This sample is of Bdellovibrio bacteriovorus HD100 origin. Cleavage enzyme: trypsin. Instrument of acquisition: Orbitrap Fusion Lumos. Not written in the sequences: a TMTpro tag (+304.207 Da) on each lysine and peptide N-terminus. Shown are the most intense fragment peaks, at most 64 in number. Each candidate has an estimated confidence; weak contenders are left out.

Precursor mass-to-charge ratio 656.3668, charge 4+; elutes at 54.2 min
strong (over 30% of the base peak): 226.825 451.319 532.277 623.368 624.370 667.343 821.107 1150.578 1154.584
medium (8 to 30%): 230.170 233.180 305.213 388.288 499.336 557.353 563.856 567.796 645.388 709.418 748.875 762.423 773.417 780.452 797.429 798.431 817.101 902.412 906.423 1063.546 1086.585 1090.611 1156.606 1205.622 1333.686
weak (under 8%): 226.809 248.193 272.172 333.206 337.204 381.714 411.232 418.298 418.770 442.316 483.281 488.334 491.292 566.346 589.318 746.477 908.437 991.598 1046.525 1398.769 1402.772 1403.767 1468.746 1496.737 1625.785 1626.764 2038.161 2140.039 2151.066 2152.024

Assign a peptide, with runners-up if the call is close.
WRDSVDAAQYENKK (confidence 0.99)

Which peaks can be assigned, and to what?
mz,ion
451.319,y1
442.316,y2^2
499.336,y3^2
563.856,y4^2
645.388,y5^2
709.418,y6^2
780.452,y8^2
491.292,b1
762.423,b3
381.714,b3^2
1063.546,b6
532.277,b6^2
567.796,b7^2
1205.622,b8
1333.686,b9
667.343,b9^2
1496.737,b10
748.875,b10^2
1625.785,b11
1046.525,b6-NH3
1468.746,a10
305.213,whole tag

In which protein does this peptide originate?
30S ribosomal protein S1 (B9G79_12765, A0A1Z3NA98), residues 328 to 341.